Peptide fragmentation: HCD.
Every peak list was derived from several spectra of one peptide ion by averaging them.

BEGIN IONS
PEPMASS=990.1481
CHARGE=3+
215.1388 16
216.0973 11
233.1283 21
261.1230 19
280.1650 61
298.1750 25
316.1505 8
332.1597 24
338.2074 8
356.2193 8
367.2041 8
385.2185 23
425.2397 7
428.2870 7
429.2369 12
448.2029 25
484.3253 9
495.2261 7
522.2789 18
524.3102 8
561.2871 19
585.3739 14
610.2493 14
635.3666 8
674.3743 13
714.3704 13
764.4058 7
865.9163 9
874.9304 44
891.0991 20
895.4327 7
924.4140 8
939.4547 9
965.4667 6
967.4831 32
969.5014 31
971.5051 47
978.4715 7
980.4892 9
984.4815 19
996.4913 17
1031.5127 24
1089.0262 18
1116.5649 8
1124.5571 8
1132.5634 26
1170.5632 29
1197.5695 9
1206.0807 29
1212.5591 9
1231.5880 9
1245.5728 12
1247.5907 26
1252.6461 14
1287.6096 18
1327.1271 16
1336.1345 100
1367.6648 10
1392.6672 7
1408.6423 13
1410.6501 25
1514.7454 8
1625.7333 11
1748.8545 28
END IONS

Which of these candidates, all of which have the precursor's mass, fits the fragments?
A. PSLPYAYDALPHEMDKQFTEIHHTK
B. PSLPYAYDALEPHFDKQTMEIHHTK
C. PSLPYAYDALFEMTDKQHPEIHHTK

B

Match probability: 0.99
Peak labels: 233.13 -> int. PY-CO; 261.12 -> int. PY; 280.17 -> b3-H2O; 298.18 -> b3; 332.16 -> int. PYA; 367.20 -> y3-H2O; 385.22 -> y3; 495.23 -> int. PYAY; 522.28 -> y4; 610.25 -> int. PYAYD; 635.37 -> y5; 764.41 -> y6; 865.92 -> y14-H2O²⁺; 874.93 -> y14²⁺; 891.10 -> y22³⁺; 895.43 -> y7; 939.45 -> y15²⁺; 978.47 -> b9; 984.48 -> precursor-NH3³⁺; 996.49 -> y8; 1031.51 -> y17²⁺; 1089.03 -> y18²⁺; 1124.56 -> y9; 1170.56 -> y19²⁺; 1197.57 -> y20-NH3²⁺; 1206.08 -> y20²⁺; 1252.65 -> y10; 1287.61 -> y21²⁺; 1327.13 -> y22-H2O²⁺; 1336.13 -> y22²⁺; 1367.66 -> y11; 1392.67 -> y23²⁺; 1514.75 -> y12; 1748.85 -> y14